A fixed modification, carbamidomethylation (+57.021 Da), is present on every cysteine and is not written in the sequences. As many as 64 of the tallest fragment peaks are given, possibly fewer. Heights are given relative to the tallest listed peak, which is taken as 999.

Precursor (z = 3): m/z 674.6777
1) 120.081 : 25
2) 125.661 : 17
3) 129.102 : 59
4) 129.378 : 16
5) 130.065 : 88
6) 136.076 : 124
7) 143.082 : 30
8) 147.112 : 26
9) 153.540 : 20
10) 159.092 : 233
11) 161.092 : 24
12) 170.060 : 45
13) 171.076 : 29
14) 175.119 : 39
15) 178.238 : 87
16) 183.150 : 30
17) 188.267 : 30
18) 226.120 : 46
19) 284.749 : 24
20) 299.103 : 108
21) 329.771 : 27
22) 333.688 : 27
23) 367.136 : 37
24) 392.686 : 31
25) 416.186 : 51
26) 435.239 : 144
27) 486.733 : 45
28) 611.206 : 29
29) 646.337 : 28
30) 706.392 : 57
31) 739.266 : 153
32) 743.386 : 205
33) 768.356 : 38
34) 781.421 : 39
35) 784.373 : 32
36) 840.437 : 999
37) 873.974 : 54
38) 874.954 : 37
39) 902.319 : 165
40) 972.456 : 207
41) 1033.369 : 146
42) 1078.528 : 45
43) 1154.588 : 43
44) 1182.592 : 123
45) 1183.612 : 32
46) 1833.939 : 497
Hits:
* STSWERPQPLPPGWEVR	strong, 90%
Modifications: none
Calculated monoisotopic mass: 2021.0119 Da
Mass error: -0.3 ppm
Cleavages seen: 6 of 16
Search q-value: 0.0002
Measured neutral mass: 2021.011 Da
Order not shown by the fragments: S1-T2, S3-Q8, P9-L10, G13-V16
Interpreted peaks: 175.119 (y1); 646.337 (y5); 743.386 (y6); 840.437 (y7); 1833.939 (y15); 972.456 (b8); 486.733 (b8++); 1182.592 (b10); 171.076 (b2-H2O); 161.092 (a2); 226.120 (internal-PQ); 159.092 (imm(W))

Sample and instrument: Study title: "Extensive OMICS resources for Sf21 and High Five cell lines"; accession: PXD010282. The study's record names Spodoptera frugiperda and Trichoplusia ni. The sample: strain: High Five; material: cells; extract: tryptic peptides, high pH reversed-phase prefractionated; method: MaxQuant Andromeda peak list, HCD FTMS. Proteolysis: trypsin. Charge deconvolution was applied to those fragments whose charge was readable.